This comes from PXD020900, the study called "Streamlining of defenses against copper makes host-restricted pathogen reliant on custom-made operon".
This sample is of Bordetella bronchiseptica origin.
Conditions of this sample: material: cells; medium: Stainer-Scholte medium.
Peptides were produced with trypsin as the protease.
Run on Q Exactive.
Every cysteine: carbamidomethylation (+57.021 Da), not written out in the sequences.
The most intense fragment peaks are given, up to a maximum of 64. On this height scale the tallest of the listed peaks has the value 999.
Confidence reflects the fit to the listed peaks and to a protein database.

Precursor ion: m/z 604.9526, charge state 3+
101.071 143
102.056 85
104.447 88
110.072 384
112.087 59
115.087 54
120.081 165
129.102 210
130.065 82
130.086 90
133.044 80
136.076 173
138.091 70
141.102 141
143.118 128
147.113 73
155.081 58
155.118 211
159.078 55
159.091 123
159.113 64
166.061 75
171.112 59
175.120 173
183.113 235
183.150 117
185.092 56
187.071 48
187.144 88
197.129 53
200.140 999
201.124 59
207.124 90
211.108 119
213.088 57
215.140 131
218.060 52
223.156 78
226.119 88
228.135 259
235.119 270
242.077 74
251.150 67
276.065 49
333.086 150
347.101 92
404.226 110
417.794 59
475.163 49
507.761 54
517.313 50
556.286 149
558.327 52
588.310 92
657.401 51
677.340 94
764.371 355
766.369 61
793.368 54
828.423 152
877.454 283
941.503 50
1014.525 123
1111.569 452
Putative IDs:
1) NLGCDAAPHLSCIGATR, 99%
Mods: only the fixed ones
Chemical formula: C73H121N25O25S2
Monoisotopic mass: 1811.8407 Da
Protein's organism: Bordetella bronchiseptica
Neutral mass: 1811.836 Da
Order not shown by the fragments: N1-L2, G3-A7, G14-T16
Interpreted peaks:
| m/z | ion |
|---|---|
| 110.072 | imm H |
| 112.087 | imm R-NH3 |
| 133.044 | imm C(cam) |
| 143.118 | internal-LG-CO |
| 159.078 | internal-DA-CO |
| 171.112 | internal-LG |
| 175.120 | y1 |
| 183.113 | internal-LS-H2O |
| 187.071 | internal-DA |
| 200.140 | a2 |
| 201.124 | internal-LS |
| 207.124 | internal-PH-CO |
| 211.108 | b2-NH3 |
| 218.060 | internal-GC |
| 223.156 | internal-HL-CO |
| 228.135 | b2 |
| 235.119 | internal-PH |
| 251.150 | internal-HL |
| 276.065 | internal-CD |
| 333.086 | internal-GCD |
| 347.101 | internal-CDA |
| 404.226 | y4 |
| 507.761 | y9^2+ |
| 517.313 | y5 |
| 556.286 | y10^2+ |
| 677.340 | y6 |
| 764.371 | y7 |
| 793.368 | y15^2+ |
| 877.454 | y8 |
| 1014.525 | y9 |
| 1111.569 | y10 |